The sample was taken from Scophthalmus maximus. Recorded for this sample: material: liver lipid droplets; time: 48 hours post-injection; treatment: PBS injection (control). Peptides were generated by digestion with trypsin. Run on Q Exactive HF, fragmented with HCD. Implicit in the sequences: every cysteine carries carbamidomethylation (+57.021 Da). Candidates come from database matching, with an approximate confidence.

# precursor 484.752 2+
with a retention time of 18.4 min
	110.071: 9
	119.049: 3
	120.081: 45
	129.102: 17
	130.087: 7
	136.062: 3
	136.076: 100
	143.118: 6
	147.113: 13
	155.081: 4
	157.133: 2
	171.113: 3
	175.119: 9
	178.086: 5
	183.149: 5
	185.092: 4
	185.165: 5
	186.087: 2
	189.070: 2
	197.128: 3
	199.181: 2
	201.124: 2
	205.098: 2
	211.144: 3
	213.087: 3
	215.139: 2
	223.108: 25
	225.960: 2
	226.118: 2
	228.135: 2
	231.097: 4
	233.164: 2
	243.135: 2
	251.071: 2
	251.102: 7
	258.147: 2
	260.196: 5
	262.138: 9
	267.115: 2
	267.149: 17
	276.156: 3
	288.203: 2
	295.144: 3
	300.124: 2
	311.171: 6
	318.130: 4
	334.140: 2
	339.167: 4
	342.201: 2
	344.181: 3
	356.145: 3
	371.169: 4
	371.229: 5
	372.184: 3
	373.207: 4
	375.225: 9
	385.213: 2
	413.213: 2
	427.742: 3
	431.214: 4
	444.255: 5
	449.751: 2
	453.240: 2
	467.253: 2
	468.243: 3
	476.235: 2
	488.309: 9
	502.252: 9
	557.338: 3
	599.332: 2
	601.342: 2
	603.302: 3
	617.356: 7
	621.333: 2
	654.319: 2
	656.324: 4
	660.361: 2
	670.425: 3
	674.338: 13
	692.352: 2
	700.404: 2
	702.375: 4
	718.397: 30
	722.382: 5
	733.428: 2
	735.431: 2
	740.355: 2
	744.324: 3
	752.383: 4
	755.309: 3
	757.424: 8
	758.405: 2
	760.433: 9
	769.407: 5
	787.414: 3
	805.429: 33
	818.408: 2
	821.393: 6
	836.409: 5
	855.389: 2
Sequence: YSTELLDK - 99%
Modified residues: none
Monoisotopic mass: 967.4862 Da
Explained intensity: 48%
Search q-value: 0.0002
Neutral mass: 967.489 Da
Peak assignments: 129.102 = y1-H2O, 130.087 = y1-NH3, 136.076 = Imm-Y, 147.113 = y1, 213.087 = internal-TE-H2O, 215.139 = internal-EL-CO, 223.108 = a2, 231.097 = internal-TE, 243.135 = internal-EL, 251.102 = b2, 262.138 = y2, 318.130 = internal-STE, 334.140 = b3-H2O, 342.201 = internal-LLD, 344.181 = internal-TEL, 375.225 = y3, 431.214 = internal-STEL, 476.235 = p-NH3^2, 488.309 = y4, 617.356 = y5, 718.397 = y6, 787.414 = y7-H2O, 805.429 = y7